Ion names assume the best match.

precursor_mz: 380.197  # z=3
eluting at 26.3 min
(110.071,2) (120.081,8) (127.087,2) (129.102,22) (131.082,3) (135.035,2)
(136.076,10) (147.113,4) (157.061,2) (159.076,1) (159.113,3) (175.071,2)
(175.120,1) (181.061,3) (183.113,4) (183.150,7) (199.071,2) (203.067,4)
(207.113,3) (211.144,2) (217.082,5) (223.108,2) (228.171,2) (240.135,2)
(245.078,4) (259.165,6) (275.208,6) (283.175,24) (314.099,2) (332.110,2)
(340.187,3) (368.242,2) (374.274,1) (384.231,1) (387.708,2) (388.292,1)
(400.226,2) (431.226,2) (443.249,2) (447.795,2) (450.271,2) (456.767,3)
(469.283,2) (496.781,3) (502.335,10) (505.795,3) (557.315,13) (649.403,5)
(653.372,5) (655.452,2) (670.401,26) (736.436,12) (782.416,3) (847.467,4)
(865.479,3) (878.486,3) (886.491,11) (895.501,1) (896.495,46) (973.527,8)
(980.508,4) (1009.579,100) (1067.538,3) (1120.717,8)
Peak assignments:
y(1) +K	147.113
y(2) +K	275.208
y(3) +V	374.274
y(5) +GA	502.335
y(6) +F	649.403
y(7) +S	736.436
y(8) +E	865.479
y(9) +D	980.508
y(10) +S	1067.538
b(2) +AS	159.076
y(1)-H2O	129.102
y(8)-H2O	847.467
a(2)	131.082
imm. F	120.081
Leading candidate: ASDESFGAVKK
Probability correct: 90%
Calculated monoisotopic mass: 1137.5666 Da
Intensity explained: 20%
Bonds covered: 9 of 10
Protein: NAD kinase (NADK, O95544)
Residues: 149-159
Protein's organism: Homo sapiens
Observed mass: 1137.569 Da

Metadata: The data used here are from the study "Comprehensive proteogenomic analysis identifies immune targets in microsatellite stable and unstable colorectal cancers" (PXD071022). The material is from Homo sapiens. Undigested sample; no protease applied. Data acquired on Orbitrap Ascend.